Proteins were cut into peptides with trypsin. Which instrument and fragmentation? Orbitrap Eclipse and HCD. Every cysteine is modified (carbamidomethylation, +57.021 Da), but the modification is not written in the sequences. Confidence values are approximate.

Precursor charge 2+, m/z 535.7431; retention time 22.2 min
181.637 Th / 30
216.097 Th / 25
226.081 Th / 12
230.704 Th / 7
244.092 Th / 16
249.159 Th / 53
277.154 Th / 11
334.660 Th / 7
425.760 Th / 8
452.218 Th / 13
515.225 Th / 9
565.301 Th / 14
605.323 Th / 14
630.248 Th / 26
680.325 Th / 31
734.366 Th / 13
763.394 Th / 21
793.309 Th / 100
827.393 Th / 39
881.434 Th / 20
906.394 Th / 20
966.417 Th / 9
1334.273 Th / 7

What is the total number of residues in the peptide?
A total of 9 residues.

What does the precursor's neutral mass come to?
Applying (m/z − 1.00728) × 2 yields 1069.472 Da.

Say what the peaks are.
452.22 is y4+, 565.30 is y5+ +I, 680.33 is y6+ +D, 827.39 is y7+ +F, 244.09 is b2+ +NE, 763.39 is y7-CH4SO+, 226.08 is b2-H2O+, 216.10 is a2+

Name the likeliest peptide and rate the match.
NEFDIM[Oxidation]ASK
Assignment confidence: almost certain, 99%

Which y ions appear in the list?
y4, y5, y6 and y7.

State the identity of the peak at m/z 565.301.
It is y5+ at m/z 565.301: the last 5 residues (IMASK), charge 1+.

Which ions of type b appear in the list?
b2.

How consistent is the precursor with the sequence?
The error is -3.1 ppm relative to the theoretical m/z of 535.7448.